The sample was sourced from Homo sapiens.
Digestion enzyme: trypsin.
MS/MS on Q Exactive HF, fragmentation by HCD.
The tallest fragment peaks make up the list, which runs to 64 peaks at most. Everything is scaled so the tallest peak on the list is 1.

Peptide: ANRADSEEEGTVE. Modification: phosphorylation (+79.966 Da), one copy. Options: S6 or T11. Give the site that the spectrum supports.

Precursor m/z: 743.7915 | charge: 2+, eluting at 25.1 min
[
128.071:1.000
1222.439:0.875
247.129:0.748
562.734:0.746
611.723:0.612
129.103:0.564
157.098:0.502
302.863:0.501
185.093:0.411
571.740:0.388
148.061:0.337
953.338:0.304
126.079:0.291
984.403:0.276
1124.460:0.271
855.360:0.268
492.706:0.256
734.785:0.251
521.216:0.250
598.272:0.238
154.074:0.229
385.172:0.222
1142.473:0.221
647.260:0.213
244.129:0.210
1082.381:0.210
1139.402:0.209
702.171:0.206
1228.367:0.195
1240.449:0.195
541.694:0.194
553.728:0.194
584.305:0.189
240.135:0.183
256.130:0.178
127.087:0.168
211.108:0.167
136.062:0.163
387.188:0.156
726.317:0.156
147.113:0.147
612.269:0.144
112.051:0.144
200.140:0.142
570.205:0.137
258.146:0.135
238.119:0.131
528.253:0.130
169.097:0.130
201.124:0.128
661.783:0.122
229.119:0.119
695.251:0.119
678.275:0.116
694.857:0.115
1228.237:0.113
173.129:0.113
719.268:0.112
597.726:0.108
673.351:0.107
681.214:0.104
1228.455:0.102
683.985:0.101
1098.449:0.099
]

Checked against b(8) at 953.338, b(9) at 1082.381 and b(10) at 1139.402: S6 fits, no fit for T11. Position of the modification: S6. Written out: ANRADS[Phospho]EEEGTVE.

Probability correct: 0.99
Peak labels:
- 148.061: y(1)
- 173.129: internal TV-CO
- 201.124: internal TV
- 229.119: y(2)-H2O
- 240.135: internal GTV-H2O
- 247.129: y(2)
- 258.146: internal GTV
- 387.188: y(4)-H2O
- 492.706: b(9)-H3PO4²⁺
- 521.216: b(10)-H3PO4²⁺
- 528.253: b(5)
- 541.694: b(9)²⁺
- 570.205: b(10)²⁺
- 571.740: b(11)-H3PO4²⁺
- 611.723: b(11)-H2O²⁺
- 695.251: b(6)
- 726.317: b(7)-H3PO4
- 734.785: precursor-H2O²⁺
- 855.360: b(8)-H3PO4
- 953.338: b(8)
- 984.403: b(9)-H3PO4
- 1082.381: b(9)
- 1139.402: b(10)
- 1142.473: b(11)-H3PO4
- 1222.439: b(11)-H2O
- 1240.449: b(11)